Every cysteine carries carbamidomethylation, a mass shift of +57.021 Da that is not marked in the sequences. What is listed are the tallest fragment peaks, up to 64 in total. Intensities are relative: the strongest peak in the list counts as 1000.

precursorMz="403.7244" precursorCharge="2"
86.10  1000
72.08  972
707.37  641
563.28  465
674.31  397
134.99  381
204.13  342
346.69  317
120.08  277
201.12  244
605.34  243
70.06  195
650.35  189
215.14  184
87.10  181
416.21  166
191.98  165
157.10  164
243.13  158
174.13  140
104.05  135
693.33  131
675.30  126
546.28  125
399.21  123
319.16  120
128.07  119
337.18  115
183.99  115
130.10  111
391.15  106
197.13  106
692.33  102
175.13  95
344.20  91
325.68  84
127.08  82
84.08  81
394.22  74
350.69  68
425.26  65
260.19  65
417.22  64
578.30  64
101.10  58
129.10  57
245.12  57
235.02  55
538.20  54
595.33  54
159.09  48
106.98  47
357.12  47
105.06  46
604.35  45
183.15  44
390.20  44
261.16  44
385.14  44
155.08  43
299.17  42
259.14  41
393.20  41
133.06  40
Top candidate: VGFLEGGK (high)
Modified residues: none
Theoretical neutral mass: 805.4334 Da
Precursor error: +1.0 ppm
Explained intensity: 38%
Backbone bonds with an ion: 5 of 7
Order taken from the database: F3-L4, G7-K8
Peak identities: 204.13: y(2), 261.16: y(3), 390.20: y(4), 650.35: y(6), 325.68: y(6)²⁺, 707.37: y(7), 157.10: b(2), 72.08: immonium V, 84.08: immonium K-NH3, 86.10: immonium L/I, 120.08: immonium F

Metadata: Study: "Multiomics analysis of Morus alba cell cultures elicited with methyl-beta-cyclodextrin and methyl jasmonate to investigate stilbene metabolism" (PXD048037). The sample analysed here came from Morus alba. Recorded for this sample: material: suspension culture cells; extract: total protein, phenol extraction, tryptic digest. Digestion was done with trypsin. The peptide ions were fragmented by CID; the mass spectrometer was 6550 iFunnel Q-TOF LC/MS.